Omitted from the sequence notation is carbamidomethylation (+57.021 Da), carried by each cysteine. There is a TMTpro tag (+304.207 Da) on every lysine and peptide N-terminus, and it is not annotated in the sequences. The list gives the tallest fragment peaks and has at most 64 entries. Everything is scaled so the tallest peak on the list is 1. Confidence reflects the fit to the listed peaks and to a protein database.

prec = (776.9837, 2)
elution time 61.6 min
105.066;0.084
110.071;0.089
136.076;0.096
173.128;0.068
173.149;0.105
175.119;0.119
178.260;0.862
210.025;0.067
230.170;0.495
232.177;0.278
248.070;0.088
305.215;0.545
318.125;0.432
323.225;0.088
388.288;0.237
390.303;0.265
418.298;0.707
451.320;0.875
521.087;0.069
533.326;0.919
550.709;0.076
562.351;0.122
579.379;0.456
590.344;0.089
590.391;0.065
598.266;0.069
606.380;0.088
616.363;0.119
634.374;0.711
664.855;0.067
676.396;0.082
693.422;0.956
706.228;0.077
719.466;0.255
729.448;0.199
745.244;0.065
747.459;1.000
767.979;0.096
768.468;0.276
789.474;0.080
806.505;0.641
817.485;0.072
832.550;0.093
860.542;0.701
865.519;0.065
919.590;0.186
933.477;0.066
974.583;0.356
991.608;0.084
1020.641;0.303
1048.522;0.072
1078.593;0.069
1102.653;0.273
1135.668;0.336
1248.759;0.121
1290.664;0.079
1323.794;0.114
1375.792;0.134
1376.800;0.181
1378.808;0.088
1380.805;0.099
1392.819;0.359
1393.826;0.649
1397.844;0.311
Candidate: ELSILNQK - 75% / LESILNQK - 20%
Marked peaks (top candidate): 305.215: cleaved tag, 451.320: y1, 562.351: y2-NH3, 579.379: y2, 606.380: a3, 616.363: b3-H2O, 634.374: b3, 676.396: y3-NH3, 693.422: y3, 719.466: a4, 729.448: b4-H2O, 747.459: b4, 767.979: precursor-H2O^2, 768.468: precursor-NH3^2, 789.474: y4-NH3, 806.505: y4, 832.550: a5, 860.542: b5, 919.590: y5, 974.583: b6, 1102.653: b7

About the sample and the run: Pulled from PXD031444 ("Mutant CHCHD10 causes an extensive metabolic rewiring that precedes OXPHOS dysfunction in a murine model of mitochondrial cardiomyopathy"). Sampled organism(s): Mus musculus. The sample: material: heart. Cleaved with trypsin. How were the spectra acquired? On Orbitrap Fusion Lumos, using HCD.